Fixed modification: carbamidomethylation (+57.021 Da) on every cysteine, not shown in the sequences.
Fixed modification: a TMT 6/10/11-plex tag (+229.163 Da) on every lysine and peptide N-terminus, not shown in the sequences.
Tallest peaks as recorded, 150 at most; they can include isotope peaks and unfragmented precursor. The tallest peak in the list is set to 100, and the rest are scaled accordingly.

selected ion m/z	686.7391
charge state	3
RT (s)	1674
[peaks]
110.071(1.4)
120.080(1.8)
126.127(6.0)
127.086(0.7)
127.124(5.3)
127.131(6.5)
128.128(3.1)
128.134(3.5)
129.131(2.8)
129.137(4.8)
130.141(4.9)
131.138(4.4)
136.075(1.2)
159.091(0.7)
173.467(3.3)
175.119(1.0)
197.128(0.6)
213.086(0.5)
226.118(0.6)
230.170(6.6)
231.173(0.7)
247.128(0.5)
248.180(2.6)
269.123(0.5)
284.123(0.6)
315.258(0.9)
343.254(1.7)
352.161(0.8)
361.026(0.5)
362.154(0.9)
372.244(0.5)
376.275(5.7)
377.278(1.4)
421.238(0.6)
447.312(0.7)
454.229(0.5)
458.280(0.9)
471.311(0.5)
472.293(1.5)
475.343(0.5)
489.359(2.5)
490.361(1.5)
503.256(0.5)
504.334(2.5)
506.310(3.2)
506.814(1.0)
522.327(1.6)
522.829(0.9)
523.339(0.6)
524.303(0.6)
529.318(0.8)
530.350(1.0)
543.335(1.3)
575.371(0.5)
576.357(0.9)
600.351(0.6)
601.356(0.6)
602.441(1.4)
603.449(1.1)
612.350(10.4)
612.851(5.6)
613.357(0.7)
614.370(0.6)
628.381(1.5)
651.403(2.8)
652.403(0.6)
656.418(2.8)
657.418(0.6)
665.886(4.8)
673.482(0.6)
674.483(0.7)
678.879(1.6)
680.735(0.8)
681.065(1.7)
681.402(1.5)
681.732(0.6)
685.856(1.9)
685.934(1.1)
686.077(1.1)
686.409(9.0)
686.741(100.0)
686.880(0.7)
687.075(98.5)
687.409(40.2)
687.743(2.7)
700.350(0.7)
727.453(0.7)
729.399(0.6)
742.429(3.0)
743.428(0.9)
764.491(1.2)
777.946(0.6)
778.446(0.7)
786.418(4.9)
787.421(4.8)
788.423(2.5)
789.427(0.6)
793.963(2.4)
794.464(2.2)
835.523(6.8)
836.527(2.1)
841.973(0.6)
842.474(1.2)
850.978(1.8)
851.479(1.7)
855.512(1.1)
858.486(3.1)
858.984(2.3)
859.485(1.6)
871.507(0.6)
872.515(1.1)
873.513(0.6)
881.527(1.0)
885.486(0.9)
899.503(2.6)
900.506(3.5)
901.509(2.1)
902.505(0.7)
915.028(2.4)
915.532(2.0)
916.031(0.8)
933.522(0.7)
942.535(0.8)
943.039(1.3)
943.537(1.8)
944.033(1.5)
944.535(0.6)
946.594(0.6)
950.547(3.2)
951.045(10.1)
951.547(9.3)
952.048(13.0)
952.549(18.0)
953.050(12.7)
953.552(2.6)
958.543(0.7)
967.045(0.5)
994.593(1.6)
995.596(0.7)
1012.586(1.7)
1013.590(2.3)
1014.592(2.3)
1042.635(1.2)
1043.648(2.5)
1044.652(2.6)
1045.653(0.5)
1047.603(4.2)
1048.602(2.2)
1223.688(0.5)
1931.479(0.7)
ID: LEGVNIRPDALFQK - 99%
Modifications: only the fixed ones; Monoisotopic mass: 2057.2039 Da; Matched intensity: 67%; Cleavages seen: 13 of 13; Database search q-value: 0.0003; Source protein: Folylpolyglutamate synthase (CTHT_0073840, G0SHY7); Protein positions: 261-274; Precursor neutral mass: 2057.195 Da
Peak labels:
| m/z | ion |
|---|---|
| 686.741 | parent³⁺ |
| 687.075 | parent³⁺ 13C |
| 687.409 | parent³⁺ 13C2 |
| 612.350 | b9²⁺ |
| 835.523 | y5 |
| 230.170 | intact tag |
| 127.131 | tag reporter |
| 126.127 | tag reporter |
| 376.275 | y1 |
| 612.851 | b9²⁺ 13C |
| 127.124 | tag reporter |
| 130.141 | tag reporter |
| 129.137 | tag reporter |
| 131.138 | tag reporter |
| 1047.603 | y7 |
| 128.134 | tag reporter |
| 506.310 | b7²⁺ |
| 950.547 | y6 |
| 858.486 | y13²⁺ |
| 128.128 | tag reporter |
| 742.429 | b5 |
| 129.131 | tag reporter |
| 651.403 | y3 |
| 687.743 | parent³⁺ 13C3 |
| 504.334 | y2 |
| 793.963 | y12²⁺ |
| 858.984 | y13²⁺ 13C |
| 1048.602 | y7 13C |
| 794.464 | y12²⁺ 13C |
| 836.527 | y5 13C |
| 120.080 | Imm-F |
| 681.065 | parent-NH3³⁺ |
| 343.254 | b1 |
| 859.485 | y13²⁺ 13C2 |
| 994.593 | b7-NH3 |
| 681.402 | parent-NH3³⁺ 13C |
| 472.293 | b2 |
| 628.381 | b4 |
| 377.278 | y1 13C |
| 764.491 | y4 |
| 855.512 | b6 |
| 506.814 | b7²⁺ 13C |
| 315.258 | a1 |
| 743.428 | b5 13C |
| 680.735 | parent-H2O³⁺ |
| 529.318 | b3 |
| 778.446 | b12²⁺ 13C |
| 231.173 | intact tag 13C |
| 933.522 | y6-NH3 |
| 613.357 | b9²⁺ 13C2 |
| 995.596 | b7-NH3 13C |
| 777.946 | b12²⁺ |
| 652.403 | y3 13C |
| 524.303 | y7²⁺ |
| 284.123 | internal-PDA |
| 681.732 | parent-NH3³⁺ 13C2 |
| 841.973 | b13²⁺ |
| 1223.688 | b9 |
Likely co-fragmented peptide: AAVEEGILPGGGTALIK, charge 3, m/z 685.41; its peaks: b2 372.244, b3 471.311, y2 489.359, b4 600.351, y3 602.441, y4 673.482, b5 729.399, b6 786.418, b7 899.503, b8 1012.586

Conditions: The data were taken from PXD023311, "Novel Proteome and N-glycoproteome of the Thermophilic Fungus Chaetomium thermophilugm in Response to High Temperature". The material is from Thermochaetoides thermophila. Sample conditions: strain: CGMCC 3.17990; material: mycelium; medium: CCM medium; time: 3 days growth; temperature: 30, 50 and 55 °C mixed in one TMT set; fraction: 4. The peptides result from digestion with trypsin. Spectra were acquired by HCD fragmentation; the instrument was Q Exactive Plus.